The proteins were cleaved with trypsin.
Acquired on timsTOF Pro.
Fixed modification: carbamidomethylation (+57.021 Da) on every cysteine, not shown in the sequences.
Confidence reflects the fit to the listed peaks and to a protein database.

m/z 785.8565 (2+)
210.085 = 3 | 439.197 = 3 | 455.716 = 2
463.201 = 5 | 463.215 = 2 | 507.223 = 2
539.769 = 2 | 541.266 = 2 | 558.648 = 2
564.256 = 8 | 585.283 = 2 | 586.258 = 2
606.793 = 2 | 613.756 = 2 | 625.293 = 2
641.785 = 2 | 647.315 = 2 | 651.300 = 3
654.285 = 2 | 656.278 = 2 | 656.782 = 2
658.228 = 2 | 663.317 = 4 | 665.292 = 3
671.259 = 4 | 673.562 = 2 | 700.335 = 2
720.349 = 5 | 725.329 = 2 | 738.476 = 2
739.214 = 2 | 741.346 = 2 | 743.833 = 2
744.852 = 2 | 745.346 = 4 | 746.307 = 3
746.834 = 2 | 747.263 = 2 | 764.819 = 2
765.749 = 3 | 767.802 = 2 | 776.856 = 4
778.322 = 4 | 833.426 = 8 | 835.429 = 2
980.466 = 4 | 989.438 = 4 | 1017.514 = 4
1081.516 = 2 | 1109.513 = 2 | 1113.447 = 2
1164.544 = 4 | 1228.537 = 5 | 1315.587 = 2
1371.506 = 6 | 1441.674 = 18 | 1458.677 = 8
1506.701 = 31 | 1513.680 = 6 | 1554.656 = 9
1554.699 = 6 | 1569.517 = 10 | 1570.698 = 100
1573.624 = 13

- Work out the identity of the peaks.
  y(3)+ +CQR at 463.215, y(4)+ +T at 564.256, y(5)+ +V at 663.317, y(6)+ +G at 720.349, y(7)+ +L at 833.426, y(8)+ +M(ox) at 980.466, y(9)+ +T at 1081.516, y(9)++ at 541.266, y(10)+ +M(ox) at 1228.537, y(11)+ +S at 1315.587, y(13)+ +PT at 1513.680, y(9)-CH4SO+ at 1017.514, y(10)-CH4SO+ at 1164.544, b(10)-H2O+ at 989.438, precursor-H2O++ at 776.856, precursor+ at 1570.698

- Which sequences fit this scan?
  GPTSM(ox)TM(ox)LGVTCQR 99%

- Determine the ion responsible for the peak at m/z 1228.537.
  That's y(10)+ at m/z 1228.537, in other words the last 10 residues (MTMLGVTCQR), charge 1+.

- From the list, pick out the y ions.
  y3, y4, y5, y6, y7, y8, y9, y10, y11 and y13.

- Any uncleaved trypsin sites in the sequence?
  Missed sites: 0.

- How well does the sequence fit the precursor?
  With a calculated m/z of 785.8547, the error comes to +2.2 ppm.